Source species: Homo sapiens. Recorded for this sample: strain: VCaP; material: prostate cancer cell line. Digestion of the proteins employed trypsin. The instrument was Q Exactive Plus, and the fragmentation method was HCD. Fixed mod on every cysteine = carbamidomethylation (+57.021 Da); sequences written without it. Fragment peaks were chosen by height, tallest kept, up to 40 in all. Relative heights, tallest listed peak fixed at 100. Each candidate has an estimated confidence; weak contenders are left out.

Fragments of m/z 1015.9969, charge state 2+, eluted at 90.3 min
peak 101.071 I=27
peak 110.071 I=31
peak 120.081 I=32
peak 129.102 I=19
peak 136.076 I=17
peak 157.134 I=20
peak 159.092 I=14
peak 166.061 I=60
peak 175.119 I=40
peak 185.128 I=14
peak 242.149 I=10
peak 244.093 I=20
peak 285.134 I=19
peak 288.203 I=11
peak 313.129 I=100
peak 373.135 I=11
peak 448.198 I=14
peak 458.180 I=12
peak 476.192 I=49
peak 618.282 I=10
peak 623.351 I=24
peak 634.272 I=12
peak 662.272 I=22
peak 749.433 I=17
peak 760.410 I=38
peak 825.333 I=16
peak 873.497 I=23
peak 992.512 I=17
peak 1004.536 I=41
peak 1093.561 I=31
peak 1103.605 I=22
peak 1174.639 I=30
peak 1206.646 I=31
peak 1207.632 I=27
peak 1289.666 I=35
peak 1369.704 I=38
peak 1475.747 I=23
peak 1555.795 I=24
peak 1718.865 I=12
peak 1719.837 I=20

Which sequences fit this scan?
(+27.99)-HFYWYLTNEGIQYLR - 90%

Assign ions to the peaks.
y1 = 175.119, y2 = 288.203, y6 = 749.433, y8 = 992.512, y9 = 1093.561, y10 = 1206.646, y11 = 1369.704, y12 = 1555.795, y13 = 1718.865, b1 = 166.061, b2 = 313.129, b3 = 476.192, b4 = 662.272, b5 = 825.333, b3-H2O = 458.180, a2 = 285.134, a3 = 448.198, a4 = 634.272, IQ internal = 242.149, NE internal = 244.093, imm(Q) = 101.071, imm(H) = 110.071, imm(F) = 120.081, imm(Y) = 136.076, imm(W) = 159.092